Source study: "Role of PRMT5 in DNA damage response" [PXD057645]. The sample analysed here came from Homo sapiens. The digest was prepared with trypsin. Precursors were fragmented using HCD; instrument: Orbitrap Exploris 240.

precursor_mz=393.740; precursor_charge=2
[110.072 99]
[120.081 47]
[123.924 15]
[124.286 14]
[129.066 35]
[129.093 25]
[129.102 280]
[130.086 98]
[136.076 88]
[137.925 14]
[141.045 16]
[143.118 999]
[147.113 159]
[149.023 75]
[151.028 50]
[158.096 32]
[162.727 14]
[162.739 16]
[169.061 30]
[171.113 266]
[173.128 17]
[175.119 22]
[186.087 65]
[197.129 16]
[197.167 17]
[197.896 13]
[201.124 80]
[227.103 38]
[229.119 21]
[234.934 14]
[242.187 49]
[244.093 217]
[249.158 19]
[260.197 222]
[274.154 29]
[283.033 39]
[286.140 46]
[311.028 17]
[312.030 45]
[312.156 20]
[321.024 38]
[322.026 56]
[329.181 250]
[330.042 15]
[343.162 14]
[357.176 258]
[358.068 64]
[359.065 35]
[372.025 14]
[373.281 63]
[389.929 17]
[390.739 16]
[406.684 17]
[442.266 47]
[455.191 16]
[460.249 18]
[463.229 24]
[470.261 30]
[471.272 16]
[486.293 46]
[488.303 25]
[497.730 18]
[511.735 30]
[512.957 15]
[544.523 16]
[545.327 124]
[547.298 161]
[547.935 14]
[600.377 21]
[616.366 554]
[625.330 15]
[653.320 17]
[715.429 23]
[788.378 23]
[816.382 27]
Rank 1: AVAGDIIK
Match probability: 99%
Modified residues: none
Protein: RPA-related protein RADX (RADX, Q6NSI4)
Organism: Homo sapiens
Neutral mass: 785.465 Da
Assignments: 129.066 (int(AG)) | 129.102 (y1-H2O) | 130.086 (y1-NH3) | 143.118 (a2) | 147.113 (y1) | 171.113 (b2) | 201.124 (int(DI-CO)) | 229.119 (int(DI)) | 242.187 (y2-H2O) | 244.093 (int(AGD)) | 260.197 (y2) | 286.140 (int(GDI)) | 343.162 (int(VAGD)) | 357.176 (int(AGDI)) | 373.281 (y3) | 488.303 (y4) | 545.327 (y5) | 616.366 (y6) | 715.429 (y7)